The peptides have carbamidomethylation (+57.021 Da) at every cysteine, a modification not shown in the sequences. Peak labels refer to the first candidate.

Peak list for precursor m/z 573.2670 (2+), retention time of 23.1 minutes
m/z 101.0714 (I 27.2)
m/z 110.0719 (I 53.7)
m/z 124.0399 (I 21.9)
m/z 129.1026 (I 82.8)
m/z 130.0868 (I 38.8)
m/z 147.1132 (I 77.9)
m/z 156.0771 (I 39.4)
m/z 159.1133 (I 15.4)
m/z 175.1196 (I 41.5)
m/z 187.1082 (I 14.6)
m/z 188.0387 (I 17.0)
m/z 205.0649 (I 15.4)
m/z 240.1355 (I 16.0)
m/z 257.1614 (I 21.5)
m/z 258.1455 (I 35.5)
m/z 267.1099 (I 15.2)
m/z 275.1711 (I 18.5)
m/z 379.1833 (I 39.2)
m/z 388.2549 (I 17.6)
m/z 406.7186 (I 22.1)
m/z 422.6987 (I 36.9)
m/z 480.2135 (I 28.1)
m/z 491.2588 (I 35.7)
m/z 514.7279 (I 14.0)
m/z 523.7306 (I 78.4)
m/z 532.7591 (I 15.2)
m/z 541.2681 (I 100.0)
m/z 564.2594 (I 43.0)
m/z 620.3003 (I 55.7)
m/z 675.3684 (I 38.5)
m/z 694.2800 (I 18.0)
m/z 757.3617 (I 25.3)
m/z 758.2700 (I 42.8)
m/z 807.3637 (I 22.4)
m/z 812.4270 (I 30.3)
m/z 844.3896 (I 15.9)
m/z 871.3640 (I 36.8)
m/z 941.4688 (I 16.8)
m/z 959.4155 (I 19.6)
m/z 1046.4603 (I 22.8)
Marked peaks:
* 147.1132 = y1
* 275.1711 = y2
* 388.2549 = y3
* 675.3684 = y6
* 812.4270 = y7
* 406.7186 = y7 2+
* 941.4688 = y8
* 205.0649 = b2
* 758.2700 = b7
* 871.3640 = b8
* 129.1026 = y1-H2O
* 130.0868 = y1-NH3
* 257.1614 = y2-H2O
* 258.1455 = y2-NH3
* 694.2800 = b7-CH4SO
* 807.3637 = b8-CH4SO
* 541.2681 = prec-CH4SO 2+
* 564.2594 = prec-H2O 2+
* 101.0714 = Q immonium
* 110.0719 = H immonium
Putative IDs:
- GM[+15.9949]EHSAELQK: 0.99
Mods: oxidation on M2
Formula: C46H76N14O18S
Theoretical neutral mass: 1144.5183 Da
Share of listed intensity explained: 57%
Bonds covered: 6 of 9
Observed mass: 1144.519 Da
Order taken from the database: G1-M2, S5-E7

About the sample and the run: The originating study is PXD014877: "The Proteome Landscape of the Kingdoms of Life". A survey of the proteomes of about 100 taxonomically diverse organisms from all kingdoms of life (bacteria, archaea, protists, fungi, plants, animals), measured with one standardized workflow using a microstructured chromatography column. Eukaryotic digests were split into 8 high-pH reversed-phase fractions, while prokaryotes were measured as single runs. The data are used to compare proteome composition across species and to train peptide property prediction. Experimental condition: organism: Gallus gallus; fraction: high-pH fraction 7. The peptides result from digestion with trypsin. The mass spectrometer used was Q Exactive, with HCD as the fragmentation method.